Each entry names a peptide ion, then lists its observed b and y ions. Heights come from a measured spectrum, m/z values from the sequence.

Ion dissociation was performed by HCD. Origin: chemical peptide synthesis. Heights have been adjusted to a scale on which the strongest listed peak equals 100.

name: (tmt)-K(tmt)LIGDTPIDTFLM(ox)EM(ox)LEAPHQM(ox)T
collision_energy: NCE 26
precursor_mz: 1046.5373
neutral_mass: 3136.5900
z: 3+
masses: [350.760, 395.159, 407.302, 493.326, 532.218, 543.850, 587.428, 592.376, 629.271, 648.918, 683.278, 700.308, 700.512, 706.432, 739.820, 756.956, 813.354, 813.596, 829.351, 830.490, 863.878, 887.032, 942.435, 960.549, 985.645, 1026.460, 1086.692, 1089.470, 1098.589, 1155.130, 1218.513, 1219.652, 1255.170, 1296.829, 1365.548, 1372.226, 1411.856, 1478.632, 1512.904, 1625.701, 1659.972, 1773.056]
heights: [2, 7, 7, 73, 14, 23, 4, 4, 100, 27, 9, 66, 2, 86, 7, 45, 4, 5, 30, 62, 2, 71, 18, 32, 12, 7, 16, 14, 25, 20, 16, 45, 39, 7, 16, 2, 7, 11, 4, 2, 4, 2]
assignment: ["b2^2", "y3", "b3^2", "b5^2", "y4", "b6^2", "b1", "b7^2", "y5", "b8^2", "y11^2", "y6", "b2", "b9^2", "y12^2", "b10^2", "y13^2", "b3", "y7", "b11^2", "y14^2", "b12^2", "y8", "b13^2", "b5", "y17^2", "b6", "y9", "b15^2", "b16^2", "y10", "b17^2", "b18^2", "b8", "y11", "b20^2", "b9", "y12", "b10", "y13", "b11", "b12"]

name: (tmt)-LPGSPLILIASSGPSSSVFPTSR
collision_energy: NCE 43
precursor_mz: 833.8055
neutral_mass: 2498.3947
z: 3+
masses: [175.119, 262.151, 343.254, 440.307, 460.251, 497.328, 584.361, 607.320, 706.388, 793.420, 794.497, 880.452, 907.581, 967.484, 1020.665, 1064.537, 1121.559, 1133.750, 1208.591, 1295.623, 1366.660, 1479.744]
heights: [11, 5, 32, 3, 32, 5, 40, 13, 3, 3, 100, 5, 46, 5, 16, 20, 12, 2, 7, 10, 7, 2]
assignment: ["y1", "y2", "b1", "b2", "y4", "b3", "b4", "y5", "y6", "y7", "b6", "y8", "b7", "y9", "b8", "y10", "y11", "b9", "y12", "y13", "y14", "y15"]

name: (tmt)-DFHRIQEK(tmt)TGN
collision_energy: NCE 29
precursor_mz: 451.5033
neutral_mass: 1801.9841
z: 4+
masses: [133.061, 190.082, 262.480, 291.130, 315.166, 342.861, 345.197, 385.875, 393.216, 437.916, 449.758, 486.939, 492.266, 504.961, 513.788, 538.644, 557.651, 578.309, 587.841, 656.370]
heights: [14, 3, 3, 5, 3, 8, 56, 17, 12, 2, 3, 8, 8, 100, 10, 37, 59, 9, 7, 2]
assignment: ["y1", "y2", "b4^3", "y3", "b3^2", "b6^3", "b1", "b7^3", "b4^2", "y9^3", "b5^2", "y10^3", "b2", "b8^3", "b6^2", "b9^3", "b10^3", "b7^2", "y8^2", "y9^2"]

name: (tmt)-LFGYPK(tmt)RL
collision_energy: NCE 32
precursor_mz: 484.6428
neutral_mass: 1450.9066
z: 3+
masses: [132.102, 288.203, 343.254, 371.760, 453.292, 481.803, 490.323, 547.344, 555.337, 582.863, 710.407, 742.514, 962.598, 1109.667]
heights: [3, 4, 28, 14, 4, 12, 15, 100, 52, 40, 28, 3, 2, 3]
assignment: ["y1", "y2", "b1", "y4^2", "y5^2", "y6^2", "b2", "b3", "y7^2", "b6^2", "b4", "y4", "y6", "y7"]

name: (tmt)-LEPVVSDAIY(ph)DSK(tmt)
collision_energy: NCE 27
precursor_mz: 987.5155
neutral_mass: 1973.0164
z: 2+
masses: [343.254, 376.276, 463.308, 472.297, 578.335, 668.418, 751.871, 767.486, 816.392, 821.364, 854.518, 934.448, 969.545, 1005.486, 1040.583, 1120.512, 1153.667, 1207.545, 1306.613, 1396.696, 1502.734, 1511.723, 1631.777]
heights: [24, 15, 72, 100, 7, 17, 3, 25, 2, 9, 6, 7, 51, 45, 5, 7, 5, 18, 10, 3, 41, 24, 4]
assignment: ["b1", "y1", "y2", "b2", "y3", "b4", "y11^2", "b5", "y12^2", "y4", "b6", "y5", "b7", "y6", "b8", "y7", "b9", "y8", "y9", "b10", "y11", "b11", "y12"]

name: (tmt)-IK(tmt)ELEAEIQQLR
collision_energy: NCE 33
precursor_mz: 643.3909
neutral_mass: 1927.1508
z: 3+
masses: [175.119, 343.254, 350.760, 415.281, 471.823, 536.344, 544.320, 571.863, 636.384, 657.404, 692.926, 756.956, 786.447, 793.459, 820.985, 857.484, 877.527, 986.527, 1099.611]
heights: [33, 13, 11, 46, 24, 49, 10, 20, 100, 21, 37, 31, 10, 24, 27, 26, 15, 21, 15]
assignment: ["y1", "b1", "b2^2", "b3^2", "b4^2", "b5^2", "y4", "b6^2", "b7^2", "y5", "b8^2", "b9^2", "y6", "y11^2", "b10^2", "y7", "b11^2", "y8", "y9"]